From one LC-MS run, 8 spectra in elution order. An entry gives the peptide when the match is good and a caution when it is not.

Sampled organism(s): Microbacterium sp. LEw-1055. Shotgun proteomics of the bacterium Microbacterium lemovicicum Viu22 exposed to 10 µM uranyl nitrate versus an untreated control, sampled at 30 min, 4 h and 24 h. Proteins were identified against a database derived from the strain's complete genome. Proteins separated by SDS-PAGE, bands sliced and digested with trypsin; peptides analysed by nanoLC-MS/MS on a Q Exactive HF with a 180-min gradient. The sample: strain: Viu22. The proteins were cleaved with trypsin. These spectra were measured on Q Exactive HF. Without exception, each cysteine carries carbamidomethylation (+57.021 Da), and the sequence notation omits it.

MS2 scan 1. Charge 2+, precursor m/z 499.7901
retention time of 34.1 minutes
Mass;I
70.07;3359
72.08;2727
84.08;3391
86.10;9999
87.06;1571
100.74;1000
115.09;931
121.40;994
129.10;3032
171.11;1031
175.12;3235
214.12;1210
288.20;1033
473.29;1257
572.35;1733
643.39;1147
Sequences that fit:
* LGNAAVGQLR: very strong, 99%
Mass error: -1.2 ppm; Intensity explained: 63%; Order not shown by the fragments: L1-G2, N3-A4, G7-Q8
Labelled peaks:
y1	175.12
y2	288.20
y4	473.29
y5	572.35
y6	643.39
b2	171.11
immonium V	72.08
immonium L/I	86.10
immonium N	87.06

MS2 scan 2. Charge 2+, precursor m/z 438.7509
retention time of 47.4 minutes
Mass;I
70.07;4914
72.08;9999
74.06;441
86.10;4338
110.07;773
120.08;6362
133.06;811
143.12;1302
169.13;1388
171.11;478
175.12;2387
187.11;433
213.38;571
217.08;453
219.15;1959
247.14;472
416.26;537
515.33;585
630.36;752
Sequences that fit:
* VFDVVAAR: very strong, 99%
Mass error: +0.8 ppm; Intensity explained: 64%; Order not shown by the fragments: V1-F2, V5-A7
Labelled peaks:
y1	175.12
y4	416.26
y5	515.33
y6	630.36
b2	247.14
a2	219.15
internal-VA-CO	143.12
internal-VA	171.11
immonium V	72.08
immonium F	120.08

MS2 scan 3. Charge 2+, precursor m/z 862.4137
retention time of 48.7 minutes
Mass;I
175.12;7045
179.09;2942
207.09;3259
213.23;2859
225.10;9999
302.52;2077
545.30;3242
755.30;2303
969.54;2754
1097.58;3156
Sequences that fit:
* HSTDADGAPLVDLQER: strong, 90%
Mass error: -2.6 ppm; Intensity explained: 72%; Order not shown by the fragments: H1-S2, T3-A8, P9-D12, L13-E15
Labelled peaks:
y1	175.12
y4	545.30
y8	969.54
b2	225.10
b8	755.30
b2-H2O	207.09

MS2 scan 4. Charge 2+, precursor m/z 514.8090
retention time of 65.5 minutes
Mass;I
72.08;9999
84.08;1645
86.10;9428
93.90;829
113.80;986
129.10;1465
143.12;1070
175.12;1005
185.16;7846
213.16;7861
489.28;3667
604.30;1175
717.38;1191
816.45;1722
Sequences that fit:
* VLVIDSLGGR: very strong, 99%
Mass error: +0.8 ppm; Intensity explained: 88%; Order not shown by the fragments: V1-L2, S6-G9
Labelled peaks:
y1	175.12
y5	489.28
y6	604.30
y7	717.38
y8	816.45
b2	213.16
a2	185.16
immonium V	72.08
immonium L/I	86.10

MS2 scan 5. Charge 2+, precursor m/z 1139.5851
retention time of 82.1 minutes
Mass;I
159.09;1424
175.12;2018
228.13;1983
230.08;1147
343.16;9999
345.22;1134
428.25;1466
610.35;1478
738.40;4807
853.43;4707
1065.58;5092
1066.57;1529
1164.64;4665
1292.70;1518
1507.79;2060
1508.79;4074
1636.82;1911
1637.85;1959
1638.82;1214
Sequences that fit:
* LNDLWESQQVLVDQAGHAVR: very strong, 99%
Mass error: +2.4 ppm; Intensity explained: 81%; Order not shown by the fragments: L1-N2, L4-W5, S7-Q8, L11-V12, A15-H17, A18-V19
Labelled peaks:
y1	175.12
y3	345.22
y6	610.35
y7	738.40
y8	853.43
y10	1065.58
y11	1164.64
y12	1292.70
y14	1507.79
y15	1636.82
b2	228.13
b3	343.16
internal-ND	230.08
immonium W	159.09

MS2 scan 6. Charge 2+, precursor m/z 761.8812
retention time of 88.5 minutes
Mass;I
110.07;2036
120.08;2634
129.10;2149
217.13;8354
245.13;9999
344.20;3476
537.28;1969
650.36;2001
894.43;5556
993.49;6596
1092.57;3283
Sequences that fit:
* GEPFVVEDIAGYAR: strong, 90%
Mass error: +1.0 ppm; Intensity explained: 91%; Order not shown by the fragments: G1-F4, E7-D8, A10-R14
Labelled peaks:
y5	537.28
y6	650.36
y8	894.43
y9	993.49
y10	1092.57
internal-PF-CO	217.13
internal-PF	245.13
internal-PFV	344.20
immonium F	120.08

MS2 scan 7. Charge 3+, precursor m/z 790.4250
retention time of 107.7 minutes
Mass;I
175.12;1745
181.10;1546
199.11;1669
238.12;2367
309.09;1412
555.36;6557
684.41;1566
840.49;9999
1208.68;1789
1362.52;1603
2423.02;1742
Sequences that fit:
* QMQESLIMTVGPTIGVEPVALR: weak, 60%
Labelled peaks:
y1	175.12
y5	555.36
y6	684.41
y8	840.49
y12	1208.68
internal-PT-H2O	181.10
internal-PT	199.11

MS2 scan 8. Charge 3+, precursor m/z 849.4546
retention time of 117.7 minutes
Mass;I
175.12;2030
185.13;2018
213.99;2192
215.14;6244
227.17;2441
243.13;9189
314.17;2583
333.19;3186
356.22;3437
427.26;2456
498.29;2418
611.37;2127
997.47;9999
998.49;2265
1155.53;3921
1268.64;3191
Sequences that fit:
* ELILAALAEGPSILSAPLHSDDSAR: strong, 90%
Mass error: +1.3 ppm; Intensity explained: 88%; Order not shown by the fragments: E1-L2, L4-A6, L7-I13, S15-A16, P17-D22, S23-A24
Labelled peaks:
y1	175.12
y3	333.19
y9	997.47
y11	1155.53
y12	1268.64
b2	243.13
b3	356.22
b6	611.37
a2	215.14
internal-LA	185.13
internal-LI	227.17
internal-LAE	314.17
internal-PSILS	498.29